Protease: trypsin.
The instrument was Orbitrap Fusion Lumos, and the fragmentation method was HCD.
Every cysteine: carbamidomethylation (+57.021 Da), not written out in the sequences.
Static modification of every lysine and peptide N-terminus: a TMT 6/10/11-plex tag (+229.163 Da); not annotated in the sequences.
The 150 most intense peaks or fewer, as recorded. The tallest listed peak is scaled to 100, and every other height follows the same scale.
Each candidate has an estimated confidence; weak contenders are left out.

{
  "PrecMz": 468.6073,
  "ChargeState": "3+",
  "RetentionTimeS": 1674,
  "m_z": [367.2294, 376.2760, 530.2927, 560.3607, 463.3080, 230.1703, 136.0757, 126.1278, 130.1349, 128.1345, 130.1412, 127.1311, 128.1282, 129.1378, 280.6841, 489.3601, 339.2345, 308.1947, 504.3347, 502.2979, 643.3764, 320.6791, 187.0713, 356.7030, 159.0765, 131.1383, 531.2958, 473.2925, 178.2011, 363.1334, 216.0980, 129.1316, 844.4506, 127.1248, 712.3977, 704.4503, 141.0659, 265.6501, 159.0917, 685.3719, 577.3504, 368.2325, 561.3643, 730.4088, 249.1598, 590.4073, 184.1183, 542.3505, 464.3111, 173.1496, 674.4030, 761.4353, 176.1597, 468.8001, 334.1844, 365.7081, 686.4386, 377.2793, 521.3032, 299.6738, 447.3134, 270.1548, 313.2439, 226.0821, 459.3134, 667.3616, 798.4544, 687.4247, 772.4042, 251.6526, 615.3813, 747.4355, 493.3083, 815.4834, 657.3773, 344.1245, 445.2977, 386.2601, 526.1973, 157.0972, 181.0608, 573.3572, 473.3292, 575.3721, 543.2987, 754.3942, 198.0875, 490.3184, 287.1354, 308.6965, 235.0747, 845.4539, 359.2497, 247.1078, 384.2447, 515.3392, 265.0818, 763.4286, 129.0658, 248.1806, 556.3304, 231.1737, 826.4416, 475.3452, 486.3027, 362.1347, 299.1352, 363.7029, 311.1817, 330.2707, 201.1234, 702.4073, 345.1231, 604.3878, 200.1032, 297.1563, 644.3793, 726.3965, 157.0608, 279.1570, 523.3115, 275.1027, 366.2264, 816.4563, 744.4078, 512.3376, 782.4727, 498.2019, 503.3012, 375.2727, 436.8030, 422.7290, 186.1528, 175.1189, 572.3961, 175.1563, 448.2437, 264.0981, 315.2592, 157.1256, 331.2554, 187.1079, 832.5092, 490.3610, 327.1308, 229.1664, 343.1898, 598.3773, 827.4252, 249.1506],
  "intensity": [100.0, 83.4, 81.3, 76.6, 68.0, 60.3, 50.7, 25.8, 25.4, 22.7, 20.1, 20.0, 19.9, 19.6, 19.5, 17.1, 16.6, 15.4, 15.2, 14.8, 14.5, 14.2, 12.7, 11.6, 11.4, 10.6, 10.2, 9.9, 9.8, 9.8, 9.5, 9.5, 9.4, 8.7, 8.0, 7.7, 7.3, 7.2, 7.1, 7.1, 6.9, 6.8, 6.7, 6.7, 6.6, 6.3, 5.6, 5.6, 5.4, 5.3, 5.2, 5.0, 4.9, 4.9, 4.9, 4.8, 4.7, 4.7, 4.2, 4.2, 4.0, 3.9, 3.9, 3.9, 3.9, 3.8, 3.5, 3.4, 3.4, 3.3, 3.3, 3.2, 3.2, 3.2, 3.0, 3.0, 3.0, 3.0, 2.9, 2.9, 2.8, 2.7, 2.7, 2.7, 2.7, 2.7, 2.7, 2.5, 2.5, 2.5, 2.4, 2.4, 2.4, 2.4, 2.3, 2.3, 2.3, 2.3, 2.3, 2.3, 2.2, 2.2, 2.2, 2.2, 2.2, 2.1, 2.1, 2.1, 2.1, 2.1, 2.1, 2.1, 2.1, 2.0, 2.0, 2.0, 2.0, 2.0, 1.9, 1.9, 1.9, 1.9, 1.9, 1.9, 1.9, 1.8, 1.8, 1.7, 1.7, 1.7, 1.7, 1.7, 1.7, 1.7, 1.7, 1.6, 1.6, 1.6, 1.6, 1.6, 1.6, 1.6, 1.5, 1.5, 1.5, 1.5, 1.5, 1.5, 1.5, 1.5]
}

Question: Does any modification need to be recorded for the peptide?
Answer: No.

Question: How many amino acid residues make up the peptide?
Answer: 8 residues in total.

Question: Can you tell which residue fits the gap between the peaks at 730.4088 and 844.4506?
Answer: A difference of 114.0418 is observed; it matches asparagine (N), residue mass 114.0429.

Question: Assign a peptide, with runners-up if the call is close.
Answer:
1. HYISNPSK: very high

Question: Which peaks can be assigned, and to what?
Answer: tag reporter (126.1278), tag reporter (127.1248), tag reporter (127.1311), tag reporter (128.1282), tag reporter (128.1345), tag reporter (129.1316), tag reporter (129.1378), tag reporter (130.1349), tag reporter (130.1412), tag reporter (131.1383), Y immonium (136.0757), b1^2 (184.1183), internal IS (201.1234), tag ion (230.1703), tag ion iso1 (231.1737), b2^2 (265.6501), y3^2 (280.6841), internal SNP (299.1352), a1 (339.2345), b4-H2O^2 (356.7030), y1-NH3 (359.2497), b4^2 (365.7081), b1 (367.2294), b1 iso1 (368.2325), y1 (376.2760), y1 iso1 (377.2793), b5^2 (422.7290), y2-H2O (445.2977), y2 (463.3080), y2 iso1 (464.3111), a2 (502.2979), a2 iso1 (503.3012), b2 (530.2927), b2 iso1 (531.2958), y3-H2O (542.3505), y3 (560.3607), y3 iso1 (561.3643), a3 (615.3813), b3 (643.3764), b3 iso1 (644.3793), y4-NH3 (657.3773), y4 (674.4030), prec^2 (702.4073), b4-H2O (712.3977), b4 (730.4088), y5-NH3 (744.4078), y5 (761.4353), a5 (816.4563), b5-H2O (826.4416), b5-NH3 (827.4252), b5 (844.4506), b5 iso1 (845.4539)

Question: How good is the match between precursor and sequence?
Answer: The m/z should be 468.6064 in theory, so the error is +1.9 ppm.